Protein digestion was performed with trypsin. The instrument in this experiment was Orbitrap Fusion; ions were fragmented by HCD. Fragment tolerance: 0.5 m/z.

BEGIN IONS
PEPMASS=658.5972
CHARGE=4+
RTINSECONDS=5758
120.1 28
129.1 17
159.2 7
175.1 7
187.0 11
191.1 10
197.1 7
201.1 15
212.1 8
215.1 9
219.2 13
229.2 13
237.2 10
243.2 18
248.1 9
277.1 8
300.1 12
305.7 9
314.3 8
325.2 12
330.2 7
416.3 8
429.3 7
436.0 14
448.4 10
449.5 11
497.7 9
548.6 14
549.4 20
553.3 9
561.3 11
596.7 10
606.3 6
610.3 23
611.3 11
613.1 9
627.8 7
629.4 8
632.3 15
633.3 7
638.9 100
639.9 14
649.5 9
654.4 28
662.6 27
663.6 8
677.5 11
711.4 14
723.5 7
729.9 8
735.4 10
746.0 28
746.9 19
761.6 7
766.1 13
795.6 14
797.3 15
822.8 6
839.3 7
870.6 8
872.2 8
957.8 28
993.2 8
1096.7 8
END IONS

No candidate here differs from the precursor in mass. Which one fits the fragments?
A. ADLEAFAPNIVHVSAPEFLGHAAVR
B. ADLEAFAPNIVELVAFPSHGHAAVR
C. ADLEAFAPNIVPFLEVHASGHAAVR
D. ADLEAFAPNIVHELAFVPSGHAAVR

Best fit: A

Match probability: 0.99
Labelled peaks: 638.9 -> y(18)(3+), 746.0 -> y(14)(2+), 654.4 -> precursor-18(4+), 120.1 -> imm F, 957.8 -> y(18)(2+), 662.6 -> y(19)(3+), 610.3 -> y(6), 797.3 -> b(8)-18, 795.6 -> y(15)(2+), 436.0 -> y(8)(2+), 300.1 -> b(3), 677.5 -> y(13)(2+), 187.0 -> b(2), 611.3 -> y(6)+i, 305.7 -> y(6)(2+), 553.3 -> y(5), 497.7 -> y(14)(3+), 993.2 -> y(19)(2+), 416.3 -> y(4), 1096.7 -> y(10), 277.1 -> y(5)(2+), 870.6 -> y(8), 723.5 -> y(7), 627.8 -> y(12)(2+), 429.3 -> b(4), 175.1 -> y(1), 159.2 -> a(2)